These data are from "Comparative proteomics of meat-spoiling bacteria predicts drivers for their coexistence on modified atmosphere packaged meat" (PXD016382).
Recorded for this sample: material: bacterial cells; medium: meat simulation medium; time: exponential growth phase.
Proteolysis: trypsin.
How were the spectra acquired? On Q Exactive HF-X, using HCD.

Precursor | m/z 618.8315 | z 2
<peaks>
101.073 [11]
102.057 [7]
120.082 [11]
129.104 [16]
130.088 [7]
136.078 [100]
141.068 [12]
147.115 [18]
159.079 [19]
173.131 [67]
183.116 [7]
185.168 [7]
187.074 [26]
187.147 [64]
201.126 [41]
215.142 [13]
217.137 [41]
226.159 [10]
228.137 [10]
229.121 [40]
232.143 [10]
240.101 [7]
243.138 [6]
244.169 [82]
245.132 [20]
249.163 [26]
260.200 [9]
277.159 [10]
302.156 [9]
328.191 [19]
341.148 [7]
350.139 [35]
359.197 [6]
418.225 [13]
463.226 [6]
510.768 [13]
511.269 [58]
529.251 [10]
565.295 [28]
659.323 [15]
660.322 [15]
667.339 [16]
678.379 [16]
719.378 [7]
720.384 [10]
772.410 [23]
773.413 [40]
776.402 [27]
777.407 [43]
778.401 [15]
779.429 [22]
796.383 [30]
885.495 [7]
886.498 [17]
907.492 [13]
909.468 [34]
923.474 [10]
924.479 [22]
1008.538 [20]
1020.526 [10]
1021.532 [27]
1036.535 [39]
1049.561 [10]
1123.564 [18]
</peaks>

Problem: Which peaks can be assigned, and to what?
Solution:
m/z 232.143: y2 +GR
m/z 418.225: y3 +W
m/z 565.295: y4 +F
m/z 678.379: y5 +I
m/z 779.429: y6 +T
m/z 907.492: y7 +Q
m/z 1036.535: y8 +E
m/z 201.126: b2 +TV
m/z 183.116: b2-H2O
m/z 173.131: a2
m/z 101.073: immonium Q
m/z 102.057: immonium E
m/z 120.082: immonium F

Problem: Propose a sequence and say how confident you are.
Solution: TVEQTIFWGR
Confidence: 99%
Probably co-isolated: GEYIINWDPK, charge 2, m/z 617.82; its peaks: y1 147.115, b2 187.074, y2 244.169, b3 350.139, y3 359.197, b4 463.226, y5 659.323, y6 772.410, y7 885.495